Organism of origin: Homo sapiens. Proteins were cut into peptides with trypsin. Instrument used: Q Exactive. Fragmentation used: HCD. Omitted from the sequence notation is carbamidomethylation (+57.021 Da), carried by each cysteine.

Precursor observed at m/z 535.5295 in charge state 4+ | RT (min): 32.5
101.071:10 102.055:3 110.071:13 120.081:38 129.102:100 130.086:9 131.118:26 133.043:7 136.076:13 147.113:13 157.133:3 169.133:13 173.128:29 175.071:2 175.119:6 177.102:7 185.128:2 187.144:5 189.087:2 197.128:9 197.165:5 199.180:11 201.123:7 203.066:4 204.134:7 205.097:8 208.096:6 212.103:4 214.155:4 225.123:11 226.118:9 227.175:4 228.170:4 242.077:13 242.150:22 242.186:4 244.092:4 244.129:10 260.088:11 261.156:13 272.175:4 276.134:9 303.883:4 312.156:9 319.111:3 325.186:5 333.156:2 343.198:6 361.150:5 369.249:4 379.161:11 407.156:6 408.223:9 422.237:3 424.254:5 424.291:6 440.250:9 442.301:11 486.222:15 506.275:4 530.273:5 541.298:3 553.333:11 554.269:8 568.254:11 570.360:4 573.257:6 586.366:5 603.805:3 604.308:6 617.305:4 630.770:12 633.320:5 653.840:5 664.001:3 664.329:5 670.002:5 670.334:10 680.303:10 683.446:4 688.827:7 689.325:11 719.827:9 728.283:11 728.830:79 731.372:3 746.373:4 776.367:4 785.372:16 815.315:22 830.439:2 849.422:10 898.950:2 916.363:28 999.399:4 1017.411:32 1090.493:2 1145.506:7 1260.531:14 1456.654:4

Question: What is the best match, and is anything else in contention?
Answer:
1. LQTVKLPVDKTTSCCFGGK, very strong

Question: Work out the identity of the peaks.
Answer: 101.071 [imm(Q)], 120.081 [imm(F)], 129.102 [y1-H2O+], 130.086 [y1-NH3+], 133.043 [imm(C(cam))], 147.113 [y1+], 169.133 [internal-PV-CO], 173.128 [internal-TV-CO], 177.102 [internal-FG-CO], 189.087 [internal-TS], 197.128 [internal-PV], 201.123 [internal-TV], 204.134 [y2+], 205.097 [internal-FG], 214.155 [a2+], 225.123 [b2-NH3+], 228.170 [internal-VK], 242.150 [b2+], 242.186 [internal-KL], 244.129 [y3-NH3+], 261.156 [y3+], 312.156 [internal-PVD], 325.186 [b3-H2O+], 343.198 [b3+], 408.223 [y4+], 424.254 [b4-H2O+], 440.250 [internal-PVDK], 442.301 [internal-TVKL], 486.222 [y13+++], 541.298 [internal-PVDKT], 553.333 [b5-NH3+], 568.254 [y5+], 570.360 [b5+], 573.257 [y10++], 630.770 [y11++], 633.320 [y17+++], 680.303 [y12++], 683.446 [b6+], 719.827 [y13-H2O++], 728.283 [y6+], 728.830 [y13++], 776.367 [y14-H2O++], 785.372 [y14++], 815.315 [y7+], 849.422 [y15++], 898.950 [y16++], 916.363 [y8+], 999.399 [y9-H2O+], 1017.411 [y9+], 1145.506 [y10+], 1260.531 [y11+], 1456.654 [y13+]